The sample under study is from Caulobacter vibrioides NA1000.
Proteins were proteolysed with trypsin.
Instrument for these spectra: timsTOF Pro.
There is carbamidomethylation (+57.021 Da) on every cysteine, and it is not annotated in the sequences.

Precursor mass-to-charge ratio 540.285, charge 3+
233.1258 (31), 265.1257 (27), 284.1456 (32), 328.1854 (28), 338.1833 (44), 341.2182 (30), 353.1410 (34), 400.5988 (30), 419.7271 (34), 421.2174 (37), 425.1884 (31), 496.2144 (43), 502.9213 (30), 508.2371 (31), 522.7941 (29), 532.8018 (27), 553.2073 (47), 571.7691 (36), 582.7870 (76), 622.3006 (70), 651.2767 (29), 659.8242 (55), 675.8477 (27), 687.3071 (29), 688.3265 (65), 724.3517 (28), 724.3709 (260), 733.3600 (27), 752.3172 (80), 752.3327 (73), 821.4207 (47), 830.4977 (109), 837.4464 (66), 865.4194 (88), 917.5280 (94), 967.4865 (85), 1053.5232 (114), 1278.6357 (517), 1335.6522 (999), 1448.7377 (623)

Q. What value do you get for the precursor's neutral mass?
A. 1617.833 Da. Working: subtract the proton mass 1.00728 from the m/z, then multiply by 3.

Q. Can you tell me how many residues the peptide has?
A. Peptide length = 14 residues.

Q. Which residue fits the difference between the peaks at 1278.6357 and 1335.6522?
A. Taking the difference yields 57.0165, in agreement with glycine (G), residue mass 57.0215.

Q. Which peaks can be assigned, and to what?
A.
338.18: y2 +YR
837.45: y6
1053.52: y8 +SE
1278.64: y10 +PQ
1335.65: y11 +G
1448.74: y12 +I
341.22: b4
582.79: y9-NH3^2+
659.82: y11-NH3^2+

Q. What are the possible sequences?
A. AVIGPQSELEKEYR
Confidence: secure

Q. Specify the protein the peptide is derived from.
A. Dual-specificity RNA pseudouridine synthase RluF (CCNA_00898, A0A0H3C4W2), residues 145 to 158.

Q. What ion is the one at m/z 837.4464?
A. m/z 837.4464 is labelled y6, which refers to the last 6 residues (LEKEYR), charge 1+.

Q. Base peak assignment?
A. It is y11 at m/z 1335.6522: the last 11 residues (GPQSELEKEYR), charge 1+.

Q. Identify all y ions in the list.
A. y2, y6, y8, y10, y11 and y12.